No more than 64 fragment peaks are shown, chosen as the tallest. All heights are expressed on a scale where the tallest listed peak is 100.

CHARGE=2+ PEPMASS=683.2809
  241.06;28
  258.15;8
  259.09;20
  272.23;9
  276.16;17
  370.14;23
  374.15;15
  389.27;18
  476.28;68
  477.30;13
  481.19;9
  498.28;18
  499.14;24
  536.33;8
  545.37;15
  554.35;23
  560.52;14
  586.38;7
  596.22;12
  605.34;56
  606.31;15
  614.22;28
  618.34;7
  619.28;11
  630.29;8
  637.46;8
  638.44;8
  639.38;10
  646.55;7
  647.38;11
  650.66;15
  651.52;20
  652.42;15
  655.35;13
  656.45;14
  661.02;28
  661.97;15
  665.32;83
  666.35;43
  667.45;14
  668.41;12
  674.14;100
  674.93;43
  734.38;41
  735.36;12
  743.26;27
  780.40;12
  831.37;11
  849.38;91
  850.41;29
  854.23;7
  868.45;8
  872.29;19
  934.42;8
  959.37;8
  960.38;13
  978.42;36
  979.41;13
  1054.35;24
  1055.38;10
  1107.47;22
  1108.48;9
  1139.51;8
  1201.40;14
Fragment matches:
674.14	prec-H2O²⁺
849.38	y7
476.28	y4
605.34	y5
734.38	y6
978.42	y8
850.41	y7 M+1
614.22	b5-H2O
241.06	b2-H2O
743.26	b6-H2O
499.14	b4-H2O
554.35	y9²⁺
370.14	b3-H2O
1107.47	y9
259.09	b2
872.29	b7-H2O
389.27	y3
276.16	y2
606.31	y5 M+1
1201.40	b10-H2O
979.41	y8 M+1
477.30	y4 M+1
960.38	y8-H2O
735.36	y6 M+1
831.37	y7-H2O
1108.48	y9 M+1
959.37	b8-H2O
258.15	y2-H2O
Ranked matches:
1) EEEEDEESLEK | 99%
Mods: none | Calculated monoisotopic mass: 1364.5467 Da | Share of listed intensity explained: 58% | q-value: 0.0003 | Precursor neutral mass: 1364.547 Da

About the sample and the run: Sample details: run type: standard; material: synthetic tryptic peptide pool. Note that the data were acquired on Orbitrap Fusion ETD with CID fragmentation. Expect fragment mass errors of up to 0.5 m/z. Material: synthetic peptides.